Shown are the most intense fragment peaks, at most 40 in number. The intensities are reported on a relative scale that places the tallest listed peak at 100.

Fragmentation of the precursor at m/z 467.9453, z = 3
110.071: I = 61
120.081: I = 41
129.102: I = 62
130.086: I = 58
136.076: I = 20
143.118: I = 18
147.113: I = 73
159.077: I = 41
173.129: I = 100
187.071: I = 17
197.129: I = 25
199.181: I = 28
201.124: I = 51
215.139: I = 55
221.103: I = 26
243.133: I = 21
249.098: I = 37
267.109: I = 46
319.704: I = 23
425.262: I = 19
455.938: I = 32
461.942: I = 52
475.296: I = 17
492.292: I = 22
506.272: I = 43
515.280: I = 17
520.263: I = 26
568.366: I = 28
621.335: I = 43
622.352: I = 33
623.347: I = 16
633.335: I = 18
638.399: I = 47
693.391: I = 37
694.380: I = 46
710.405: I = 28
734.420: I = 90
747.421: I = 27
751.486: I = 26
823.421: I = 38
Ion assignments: 147.113 y1, 638.399 y5, 319.704 y5²⁺, 751.486 y6, 568.366 y10²⁺, 267.109 b2, 515.280 b9²⁺, 129.102 y1-H2O, 130.086 y1-NH3, 249.098 b2-H2O, 633.335 b6-H2O, 506.272 b9-H2O²⁺, 461.942 prec-H2O³⁺, 492.292 int(LLHQ), 110.071 imm H
Match: EHTGLLLHQLIK (0.90)
Calculated mass: 1400.8140 Da; Mass error: +0.1 ppm; Bonds covered: 5 of 11; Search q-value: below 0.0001; Neutral mass: 1400.814 Da; Order not fixed by the main ion series: E1-H2, T3-L6, H8-Q9

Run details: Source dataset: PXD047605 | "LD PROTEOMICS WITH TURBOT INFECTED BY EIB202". Sampled organism(s): Scophthalmus maximus. Experimental condition: material: liver lipid droplets; time: 48 hours post-injection; treatment: PBS injection (control). The enzyme used for digestion was trypsin. Measured on Q Exactive HF (HCD).